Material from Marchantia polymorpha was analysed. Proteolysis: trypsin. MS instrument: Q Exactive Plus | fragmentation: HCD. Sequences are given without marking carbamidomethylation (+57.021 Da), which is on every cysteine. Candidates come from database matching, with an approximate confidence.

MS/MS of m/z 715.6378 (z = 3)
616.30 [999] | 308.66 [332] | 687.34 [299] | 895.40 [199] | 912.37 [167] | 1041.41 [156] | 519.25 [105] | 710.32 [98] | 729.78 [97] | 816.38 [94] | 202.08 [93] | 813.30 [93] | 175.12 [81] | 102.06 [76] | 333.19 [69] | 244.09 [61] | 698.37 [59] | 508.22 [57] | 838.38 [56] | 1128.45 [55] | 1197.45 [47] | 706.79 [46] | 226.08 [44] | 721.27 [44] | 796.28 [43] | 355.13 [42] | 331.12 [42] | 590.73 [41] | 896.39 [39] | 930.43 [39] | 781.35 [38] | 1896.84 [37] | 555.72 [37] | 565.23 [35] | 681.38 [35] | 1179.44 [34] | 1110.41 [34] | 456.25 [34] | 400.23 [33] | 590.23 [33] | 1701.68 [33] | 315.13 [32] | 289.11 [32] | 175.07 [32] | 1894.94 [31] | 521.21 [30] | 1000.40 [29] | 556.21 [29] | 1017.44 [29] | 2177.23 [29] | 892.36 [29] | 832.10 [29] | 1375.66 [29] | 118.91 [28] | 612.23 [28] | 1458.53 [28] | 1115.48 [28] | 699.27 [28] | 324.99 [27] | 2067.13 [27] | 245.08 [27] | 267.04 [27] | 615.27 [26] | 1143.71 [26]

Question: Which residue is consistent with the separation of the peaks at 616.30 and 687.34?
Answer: The two peaks differ by 71.04; this matches alanine (A), residue mass 71.04.

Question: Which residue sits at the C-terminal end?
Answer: The residue is arginine (R).

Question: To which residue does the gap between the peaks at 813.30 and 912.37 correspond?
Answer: The interval measures 99.07 and matches valine (V), residue mass 99.07.

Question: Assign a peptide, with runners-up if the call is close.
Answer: NSETHEDVESSNEAPGESAR
How sure: 99%
Runners-up: nothing close

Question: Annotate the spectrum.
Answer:
- E immonium, 102.06
- SS internal, 175.07
- y1, 175.12
- b2, 202.08
- NE-H2O internal, 226.08
- NE internal, 244.09
- ED internal, 245.08
- SSN internal, 289.11
- y6++, 308.66
- NEA internal, 315.13
- b3, 331.12
- y3, 333.19
- y5, 519.25
- b9++, 521.21
- b10-H2O++, 555.72
- b10-NH3++, 556.21
- y6, 616.30
- y7, 687.34
- b13-NH3++, 721.27
- b13++, 729.78
- b7-NH3, 796.28
- b7, 813.30
- y8, 816.38
- b8, 912.37
- y9, 930.43
- b9, 1041.41
- b10, 1128.45
- b11-H2O, 1197.45

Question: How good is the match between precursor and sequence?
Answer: The calculated value is m/z 715.6369, and the resulting error is +1.2 ppm.

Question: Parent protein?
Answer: Uncharacterized protein (Mp_4g09780, A0AAF6B882), residues 223 to 242; number of other genes with the same peptide: 1.

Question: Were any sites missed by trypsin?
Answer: No, none.

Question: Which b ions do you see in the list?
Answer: b2, b3, b7, b8, b9, b10 and b13.